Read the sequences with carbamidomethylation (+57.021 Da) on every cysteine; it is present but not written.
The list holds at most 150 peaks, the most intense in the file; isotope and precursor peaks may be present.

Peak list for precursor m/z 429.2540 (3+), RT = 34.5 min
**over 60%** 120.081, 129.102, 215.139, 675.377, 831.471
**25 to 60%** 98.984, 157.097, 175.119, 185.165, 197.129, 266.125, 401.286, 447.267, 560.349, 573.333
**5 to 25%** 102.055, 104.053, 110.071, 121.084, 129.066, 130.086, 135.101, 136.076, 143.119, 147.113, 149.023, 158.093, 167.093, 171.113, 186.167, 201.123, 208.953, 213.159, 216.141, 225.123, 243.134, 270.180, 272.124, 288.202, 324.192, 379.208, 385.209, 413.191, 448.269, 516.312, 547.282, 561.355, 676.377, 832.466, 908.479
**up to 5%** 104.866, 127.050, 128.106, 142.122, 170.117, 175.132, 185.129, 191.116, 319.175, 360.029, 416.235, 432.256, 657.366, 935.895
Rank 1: EIVIGVDLGSRK (prob. 50%); else EIVIGVDIGSRK (prob. 50%)
Observed mass: 1284.740 Da
Assigned peaks for the first candidate:
102.055,a1
129.102,y1-H2O
130.086,y1-NH3
147.113,y1
215.139,a2
216.141,a2+i
225.123,b2-H2O
243.134,b2
270.180,int. VIG
272.124,int. GVD
324.192,b3-H2O
385.209,int. IGVD
416.235,y8(2+)
447.267,y4
448.269,y4+i
560.349,y5
561.355,y5+i
657.366,y6-H2O
675.377,y6
676.377,y6+i
831.471,y8

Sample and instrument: Recorded for this sample: organism: Helicobacter pylori. For digestion, trypsin was used.